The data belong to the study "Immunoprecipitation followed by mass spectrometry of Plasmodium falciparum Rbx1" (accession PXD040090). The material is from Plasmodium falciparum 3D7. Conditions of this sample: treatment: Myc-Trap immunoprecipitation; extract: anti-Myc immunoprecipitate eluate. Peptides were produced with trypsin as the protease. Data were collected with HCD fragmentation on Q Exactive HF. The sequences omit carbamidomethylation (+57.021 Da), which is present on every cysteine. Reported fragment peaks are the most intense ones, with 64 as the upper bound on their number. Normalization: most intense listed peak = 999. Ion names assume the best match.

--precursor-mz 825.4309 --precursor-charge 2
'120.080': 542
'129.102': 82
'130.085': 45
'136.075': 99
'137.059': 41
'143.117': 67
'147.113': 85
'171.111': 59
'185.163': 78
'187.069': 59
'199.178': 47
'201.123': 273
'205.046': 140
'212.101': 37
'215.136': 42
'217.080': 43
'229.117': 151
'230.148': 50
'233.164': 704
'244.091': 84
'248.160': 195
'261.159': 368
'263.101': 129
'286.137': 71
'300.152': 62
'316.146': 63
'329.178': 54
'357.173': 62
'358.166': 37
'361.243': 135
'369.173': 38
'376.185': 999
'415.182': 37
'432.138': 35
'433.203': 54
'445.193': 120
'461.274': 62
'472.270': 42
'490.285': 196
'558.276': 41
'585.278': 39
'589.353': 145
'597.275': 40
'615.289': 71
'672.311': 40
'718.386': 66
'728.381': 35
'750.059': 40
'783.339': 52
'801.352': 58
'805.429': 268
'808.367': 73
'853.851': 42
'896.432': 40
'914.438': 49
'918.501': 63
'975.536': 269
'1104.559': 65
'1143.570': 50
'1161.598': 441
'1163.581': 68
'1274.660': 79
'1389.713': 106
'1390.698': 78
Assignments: 147.11 = y1 +K; 248.16 = y2 +T; 361.24 = y3 +I; 490.29 = y4 +E; 589.35 = y5 +V; 718.39 = y6 +E; 805.43 = y7 +S; 918.50 = y8 +I; 975.54 = y9 +G; 1104.56 = y10 +E; 1161.60 = y11 +G; 1274.66 = y12 +I; 1389.71 = y13 +D; 261.16 = b2 +LF; 376.19 = b3 +D; 129.10 = y1-H2O; 130.09 = y1-NH3; 230.15 = y2-H2O; 472.27 = y4-H2O; 1143.57 = y11-H2O; 233.16 = a2; 143.12 = internal-IG-CO; 171.11 = internal-IG; 187.07 = internal-GE; 201.12 = internal-IS; 215.14 = internal-IT; 217.08 = internal-SE; 229.12 = internal-DI; 244.09 = internal-GEG; 263.10 = internal-FD; 286.14 = internal-DIG; 300.15 = internal-IGE; 316.15 = internal-SEV; 357.17 = internal-IGEG; 415.18 = internal-DIGE; 433.20 = internal-FDIG; 445.19 = internal-SEVE; 120.08 = imm F
Proposed sequence: LFDIGEGISEVEITK
Conf.: 90%
Error: -5.3 ppm
Bond coverage: 13 of 14
Taxon: Plasmodium falciparum